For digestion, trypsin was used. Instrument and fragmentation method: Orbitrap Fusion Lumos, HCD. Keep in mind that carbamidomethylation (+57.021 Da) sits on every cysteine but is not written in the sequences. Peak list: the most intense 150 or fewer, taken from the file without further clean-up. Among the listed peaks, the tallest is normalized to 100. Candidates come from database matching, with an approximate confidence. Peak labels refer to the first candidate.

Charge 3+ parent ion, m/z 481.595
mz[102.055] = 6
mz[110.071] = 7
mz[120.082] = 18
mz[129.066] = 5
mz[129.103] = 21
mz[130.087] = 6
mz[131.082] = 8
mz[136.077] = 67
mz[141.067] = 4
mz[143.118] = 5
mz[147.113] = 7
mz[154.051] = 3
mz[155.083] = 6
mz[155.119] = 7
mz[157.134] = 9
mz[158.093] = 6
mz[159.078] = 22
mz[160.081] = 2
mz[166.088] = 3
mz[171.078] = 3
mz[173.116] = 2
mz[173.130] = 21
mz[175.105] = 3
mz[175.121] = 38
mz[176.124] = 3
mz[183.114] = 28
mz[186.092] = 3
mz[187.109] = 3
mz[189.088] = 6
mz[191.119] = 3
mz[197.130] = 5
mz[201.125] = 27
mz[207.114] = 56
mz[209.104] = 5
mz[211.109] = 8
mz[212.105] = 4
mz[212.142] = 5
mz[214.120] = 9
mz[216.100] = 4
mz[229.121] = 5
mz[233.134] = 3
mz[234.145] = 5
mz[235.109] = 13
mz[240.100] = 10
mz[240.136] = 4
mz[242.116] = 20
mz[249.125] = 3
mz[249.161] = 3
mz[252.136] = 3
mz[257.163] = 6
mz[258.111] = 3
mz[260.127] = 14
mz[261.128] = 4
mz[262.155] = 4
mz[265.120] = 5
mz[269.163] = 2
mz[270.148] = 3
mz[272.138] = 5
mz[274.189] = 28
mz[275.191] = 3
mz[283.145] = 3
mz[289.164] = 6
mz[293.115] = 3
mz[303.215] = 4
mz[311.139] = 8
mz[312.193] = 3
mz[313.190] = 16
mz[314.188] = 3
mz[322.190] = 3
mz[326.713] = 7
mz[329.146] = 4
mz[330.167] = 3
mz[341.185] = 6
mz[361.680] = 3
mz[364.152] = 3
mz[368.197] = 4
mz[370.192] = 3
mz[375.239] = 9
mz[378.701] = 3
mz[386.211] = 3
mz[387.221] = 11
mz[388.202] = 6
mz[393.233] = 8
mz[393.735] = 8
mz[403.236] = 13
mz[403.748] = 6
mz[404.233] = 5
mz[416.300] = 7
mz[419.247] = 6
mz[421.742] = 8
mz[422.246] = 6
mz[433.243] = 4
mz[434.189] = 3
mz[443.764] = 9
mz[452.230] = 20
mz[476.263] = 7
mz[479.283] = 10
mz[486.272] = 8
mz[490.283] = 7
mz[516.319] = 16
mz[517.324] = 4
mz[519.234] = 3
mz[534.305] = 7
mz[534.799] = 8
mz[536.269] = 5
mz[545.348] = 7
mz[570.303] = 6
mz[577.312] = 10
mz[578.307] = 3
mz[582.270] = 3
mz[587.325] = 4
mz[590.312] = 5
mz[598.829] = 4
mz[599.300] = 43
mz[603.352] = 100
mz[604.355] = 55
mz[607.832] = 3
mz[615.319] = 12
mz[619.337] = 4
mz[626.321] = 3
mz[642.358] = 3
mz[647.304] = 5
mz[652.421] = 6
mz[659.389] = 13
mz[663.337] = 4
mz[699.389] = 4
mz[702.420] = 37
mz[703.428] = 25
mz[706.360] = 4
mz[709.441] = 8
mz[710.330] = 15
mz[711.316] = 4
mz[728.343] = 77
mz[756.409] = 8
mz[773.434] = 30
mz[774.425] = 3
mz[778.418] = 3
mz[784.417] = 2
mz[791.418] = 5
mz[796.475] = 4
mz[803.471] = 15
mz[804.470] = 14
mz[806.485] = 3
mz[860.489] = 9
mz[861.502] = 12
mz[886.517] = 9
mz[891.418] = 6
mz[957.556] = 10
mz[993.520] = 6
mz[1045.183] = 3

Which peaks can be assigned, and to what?
  175.121 y1
  303.215 y2
  416.300 y3
  545.348 y4
  659.389 y5
  773.434 y6
  387.221 y6 2+
  886.517 y7
  443.764 y7 2+
  957.556 y8
  479.283 y8 2+
  607.832 y10 2+
  229.121 b2
  158.093 y1-NH3
  642.358 y5-NH3
  756.409 y6-NH3
  534.305 y9-H2O 2+
  534.799 y9-NH3 2+
  598.829 y10-H2O 2+
  211.109 b2-H2O
  626.321 b11-NH3 2+
  102.055 a1
  201.125 a2
  330.167 a3
  176.124 y1 isotope

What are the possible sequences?
EVEQAINNELKR (confidence 99%)
Likely co-fragmented peptide: TGTVSLEVR, 2+, precursor 481.27. Ions: b2 159.078, b3 260.127, y2 274.189, y3 403.236, y4 516.319, y5 603.352, y6 702.420, y7 803.471, y8 860.489